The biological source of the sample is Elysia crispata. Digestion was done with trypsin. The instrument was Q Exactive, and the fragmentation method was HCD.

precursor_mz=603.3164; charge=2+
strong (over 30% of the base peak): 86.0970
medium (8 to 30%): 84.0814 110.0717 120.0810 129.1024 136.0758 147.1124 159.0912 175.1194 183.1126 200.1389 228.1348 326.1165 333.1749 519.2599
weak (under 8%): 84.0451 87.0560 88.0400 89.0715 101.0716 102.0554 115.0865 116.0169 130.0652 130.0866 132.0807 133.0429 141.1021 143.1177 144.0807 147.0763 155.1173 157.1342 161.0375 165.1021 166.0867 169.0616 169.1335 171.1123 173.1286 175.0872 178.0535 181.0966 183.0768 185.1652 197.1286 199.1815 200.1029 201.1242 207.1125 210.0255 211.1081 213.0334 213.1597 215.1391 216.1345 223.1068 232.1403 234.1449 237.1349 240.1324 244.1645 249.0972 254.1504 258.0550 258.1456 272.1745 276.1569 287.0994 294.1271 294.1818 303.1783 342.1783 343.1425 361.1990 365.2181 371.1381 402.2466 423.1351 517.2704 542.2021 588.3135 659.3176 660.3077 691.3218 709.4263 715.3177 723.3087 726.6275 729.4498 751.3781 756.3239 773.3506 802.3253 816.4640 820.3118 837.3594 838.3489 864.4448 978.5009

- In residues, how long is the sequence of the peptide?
  A total of 11 residues.

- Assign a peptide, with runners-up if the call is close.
  NINLYADVAGR (confidence 0.99)

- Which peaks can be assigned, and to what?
  175.1194 y1 | 232.1403 y2 | 303.1783 y3 | 402.2466 y4 | 517.2704 y5 | 588.3135 y6 | 751.3781 y7 | 978.5009 y9 | 228.1348 b2 | 342.1783 b3 | 211.1081 b2-NH3 | 87.0560 a1 | 200.1389 a2 | 86.0970 Imm-L/I | 88.0400 Imm-D | 136.0758 Imm-Y

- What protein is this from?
  Translocon-associated protein subunit delta (RRG08_029150, A0AAE0Y7D5), residues 62 to 72.